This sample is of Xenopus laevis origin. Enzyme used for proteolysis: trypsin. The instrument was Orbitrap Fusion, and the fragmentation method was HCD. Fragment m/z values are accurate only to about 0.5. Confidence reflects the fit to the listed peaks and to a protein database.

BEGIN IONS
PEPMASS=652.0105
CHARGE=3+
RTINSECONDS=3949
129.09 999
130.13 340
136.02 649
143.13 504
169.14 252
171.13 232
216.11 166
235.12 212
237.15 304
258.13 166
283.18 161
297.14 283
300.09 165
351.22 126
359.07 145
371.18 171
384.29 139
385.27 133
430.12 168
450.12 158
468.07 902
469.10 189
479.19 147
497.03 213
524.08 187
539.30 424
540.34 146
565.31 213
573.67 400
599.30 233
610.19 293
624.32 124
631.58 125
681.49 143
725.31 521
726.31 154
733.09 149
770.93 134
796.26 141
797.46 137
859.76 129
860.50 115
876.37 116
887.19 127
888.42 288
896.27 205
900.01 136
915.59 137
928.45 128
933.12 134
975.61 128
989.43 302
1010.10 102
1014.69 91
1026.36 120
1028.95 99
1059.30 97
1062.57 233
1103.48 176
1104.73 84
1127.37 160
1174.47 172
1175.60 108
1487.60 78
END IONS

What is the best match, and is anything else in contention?
GLPAQSLLANTYWAPHSK
Assignment confidence: near certain, 99%

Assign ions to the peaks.
* 129.09 = y1-H2O
* 136.02 = Y immonium
* 143.13 = a2
* 171.13 = b2
* 216.11 = y2-H2O
* 371.18 = y3
* 430.12 = y11^3+
* 450.12 = b5-NH3 or y4-H2O
* 468.07 = y4
* 469.10 = y4 M+1
* 539.30 = y5
* 540.34 = y5 M+1
* 725.31 = y6
* 726.31 = y6 M+1
* 888.42 = y7
* 989.43 = y8
* 1103.48 = y9
* 1174.47 = y10
* 1175.60 = y10 M+1
* 1487.60 = y13

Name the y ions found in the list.
y3, y4, y5, y6, y7, y8, y9, y10, y11 and y13.

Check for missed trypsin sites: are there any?
It has none.